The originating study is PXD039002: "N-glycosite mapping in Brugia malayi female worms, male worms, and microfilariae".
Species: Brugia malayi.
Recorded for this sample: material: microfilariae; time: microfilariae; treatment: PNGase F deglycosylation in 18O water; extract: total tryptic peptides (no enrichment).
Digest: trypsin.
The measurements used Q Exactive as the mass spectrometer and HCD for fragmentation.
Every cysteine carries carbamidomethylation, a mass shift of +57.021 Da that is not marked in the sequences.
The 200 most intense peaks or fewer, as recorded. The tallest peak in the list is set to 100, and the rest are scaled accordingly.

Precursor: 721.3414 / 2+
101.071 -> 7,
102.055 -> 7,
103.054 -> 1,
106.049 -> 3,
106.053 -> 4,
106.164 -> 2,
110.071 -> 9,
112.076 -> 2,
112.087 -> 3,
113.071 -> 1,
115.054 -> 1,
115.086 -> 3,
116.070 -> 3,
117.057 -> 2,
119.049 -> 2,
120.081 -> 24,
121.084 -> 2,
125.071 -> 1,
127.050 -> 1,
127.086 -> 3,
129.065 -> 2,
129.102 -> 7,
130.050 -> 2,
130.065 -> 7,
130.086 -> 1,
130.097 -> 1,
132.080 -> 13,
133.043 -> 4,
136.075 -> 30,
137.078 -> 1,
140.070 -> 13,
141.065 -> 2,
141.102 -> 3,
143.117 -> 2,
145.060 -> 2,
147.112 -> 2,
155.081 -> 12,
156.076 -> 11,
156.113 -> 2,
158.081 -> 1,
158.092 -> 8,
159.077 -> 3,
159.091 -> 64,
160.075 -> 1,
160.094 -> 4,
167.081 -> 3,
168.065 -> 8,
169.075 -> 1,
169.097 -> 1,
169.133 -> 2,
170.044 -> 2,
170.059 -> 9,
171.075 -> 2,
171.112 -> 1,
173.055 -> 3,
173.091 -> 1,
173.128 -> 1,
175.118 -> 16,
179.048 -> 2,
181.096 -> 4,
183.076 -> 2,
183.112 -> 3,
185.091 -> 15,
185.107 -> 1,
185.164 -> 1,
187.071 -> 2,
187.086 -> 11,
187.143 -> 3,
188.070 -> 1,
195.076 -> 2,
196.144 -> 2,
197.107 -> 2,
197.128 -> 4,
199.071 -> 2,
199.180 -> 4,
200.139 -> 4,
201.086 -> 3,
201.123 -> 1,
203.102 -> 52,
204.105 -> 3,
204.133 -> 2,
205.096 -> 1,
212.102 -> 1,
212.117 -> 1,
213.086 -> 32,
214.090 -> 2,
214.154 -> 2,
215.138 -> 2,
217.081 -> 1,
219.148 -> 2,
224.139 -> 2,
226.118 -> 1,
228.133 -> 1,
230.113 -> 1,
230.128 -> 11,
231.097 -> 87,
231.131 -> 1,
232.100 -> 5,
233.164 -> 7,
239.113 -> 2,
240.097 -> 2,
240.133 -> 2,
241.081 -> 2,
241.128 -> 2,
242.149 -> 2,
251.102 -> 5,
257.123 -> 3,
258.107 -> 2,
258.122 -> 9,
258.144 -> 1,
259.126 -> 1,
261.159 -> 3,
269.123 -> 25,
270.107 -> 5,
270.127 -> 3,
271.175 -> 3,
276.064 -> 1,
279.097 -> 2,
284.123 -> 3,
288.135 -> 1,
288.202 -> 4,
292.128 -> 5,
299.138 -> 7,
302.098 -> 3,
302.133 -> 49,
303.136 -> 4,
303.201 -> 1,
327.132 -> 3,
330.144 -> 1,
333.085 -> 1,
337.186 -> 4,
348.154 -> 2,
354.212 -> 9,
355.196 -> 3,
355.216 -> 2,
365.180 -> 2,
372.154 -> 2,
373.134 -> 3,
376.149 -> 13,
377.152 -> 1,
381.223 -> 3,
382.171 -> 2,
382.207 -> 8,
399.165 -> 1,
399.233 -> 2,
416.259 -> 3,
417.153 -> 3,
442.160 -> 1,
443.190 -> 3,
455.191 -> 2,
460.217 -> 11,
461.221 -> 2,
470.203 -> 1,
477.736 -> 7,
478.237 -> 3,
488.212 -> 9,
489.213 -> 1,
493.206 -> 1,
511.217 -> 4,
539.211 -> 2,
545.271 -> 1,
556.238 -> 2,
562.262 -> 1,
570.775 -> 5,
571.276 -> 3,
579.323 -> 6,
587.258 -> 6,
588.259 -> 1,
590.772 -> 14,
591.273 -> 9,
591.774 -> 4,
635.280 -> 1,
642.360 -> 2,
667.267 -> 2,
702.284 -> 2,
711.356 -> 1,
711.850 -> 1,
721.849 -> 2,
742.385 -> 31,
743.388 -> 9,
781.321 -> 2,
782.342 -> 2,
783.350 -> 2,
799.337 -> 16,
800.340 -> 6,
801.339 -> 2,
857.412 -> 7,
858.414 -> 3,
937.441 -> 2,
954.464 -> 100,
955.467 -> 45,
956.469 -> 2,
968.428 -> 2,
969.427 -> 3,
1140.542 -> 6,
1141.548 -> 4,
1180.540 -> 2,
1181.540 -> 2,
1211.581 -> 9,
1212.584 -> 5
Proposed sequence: TEAWPDYYQLR
Confidence: 99%
Mods: none | Calculated mass: 1440.6674 Da | Matched intensity: 61% | Backbone bonds with an ion: 9 of 10 | Neutral mass: 1440.668 Da | Stretches of unproven order: T1-E2
Assigned peaks:
y(1)	175.12
y(2)	288.20
y(3)	416.26
y(4)	579.32
y(5)	742.39
y(6)	857.41
y(7)	954.46
y(7)++	477.74
y(8)	1140.54
y(8)++	570.78
y(9)	1211.58
b(2)	231.10
b(3)	302.13
b(4)	488.21
y(1)-NH3	158.09
y(2)-NH3	271.18
y(3)-NH3	399.23
y(7)-NH3	937.44
y(8)-NH3++	562.26
b(2)-H2O	213.09
b(3)-H2O	284.12
b(4)-H2O	470.20
a(2)	203.10
a(4)	460.22
EA-CO internal	173.09
EA-H2O internal	183.08
EA internal	201.09
QL-CO internal	214.15
AW-CO internal	230.13
QL internal	242.15
DY-CO internal	251.10
AW internal	258.12
DY internal	279.10
YQ internal	292.13
YY-CO internal	299.14
YY internal	327.13
PDY internal	376.15
WPD internal	399.17
DYY internal	442.16
YYQ internal	455.19
PDYY internal	539.21
PDYYQ internal	667.27
immonium Q	101.07
immonium E	102.06
immonium R-NH3	112.09
immonium Y	136.08
immonium W	159.09
immonium Y 13C	137.08
immonium W 13C	160.09
a(2) 13C	204.11
b(2)-H2O 13C	214.09
AW-CO internal 13C	231.13
b(2) 13C	232.10
AW internal 13C	259.13
b(3) 13C	303.14
PDY internal 13C	377.15
a(4) 13C	461.22
y(7)++ 13C	478.24
b(4) 13C	489.21
y(8)++ 13C	571.28
y(5) 13C	743.39
y(6) 13C	858.41
y(7) 13C	955.47
y(7) 13C2	956.47
y(8) 13C	1141.55
y(9) 13C	1212.58